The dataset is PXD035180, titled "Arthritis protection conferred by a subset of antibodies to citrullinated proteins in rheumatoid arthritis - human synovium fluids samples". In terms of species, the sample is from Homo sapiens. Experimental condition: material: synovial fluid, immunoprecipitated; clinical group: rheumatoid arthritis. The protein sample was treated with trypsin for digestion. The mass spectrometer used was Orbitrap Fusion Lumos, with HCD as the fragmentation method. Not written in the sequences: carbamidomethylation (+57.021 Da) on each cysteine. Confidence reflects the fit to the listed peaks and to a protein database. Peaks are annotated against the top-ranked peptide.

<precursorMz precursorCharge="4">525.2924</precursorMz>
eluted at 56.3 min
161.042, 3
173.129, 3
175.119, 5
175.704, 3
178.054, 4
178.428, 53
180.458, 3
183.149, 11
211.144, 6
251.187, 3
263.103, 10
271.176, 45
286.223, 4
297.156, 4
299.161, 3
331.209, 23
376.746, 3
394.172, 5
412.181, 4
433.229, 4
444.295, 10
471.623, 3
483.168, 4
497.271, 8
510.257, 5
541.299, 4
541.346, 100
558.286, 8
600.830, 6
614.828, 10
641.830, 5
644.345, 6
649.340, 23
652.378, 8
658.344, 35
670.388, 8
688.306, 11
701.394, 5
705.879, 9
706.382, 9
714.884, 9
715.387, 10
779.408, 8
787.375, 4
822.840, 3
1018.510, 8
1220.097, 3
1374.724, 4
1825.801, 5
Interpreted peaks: y5 (541.346); y5++ (271.176); b12++ (658.344); b12-H2O++ (649.340); y3 (331.209); internal PL-CO (183.149); b11++ (614.828); y4 (444.295); b13++ isotope (715.387); b13-H2O++ isotope (706.382); b13++ (714.884); b13-H2O++ (705.879); y6 (670.388); b14++ (779.408); b10++ (558.286); b9 (1018.510); y6-H2O (652.378); internal PL (211.144); y1 (175.119); a2 (173.129)
Candidate: VTFHNKGAYPLSIEPIGVR
Confidence: 99%
Close rivals: n/a
Monoisotopic mass: 2097.1371 Da
Backbone bonds with an ion: 9 of 18
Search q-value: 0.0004
Protein: Ceruloplasmin (CP, P00450)
Location: 463-481
Taxon: Homo sapiens
Precursor neutral mass: 2097.140 Da
Stretches of unproven order: V1-Y9, G17-V18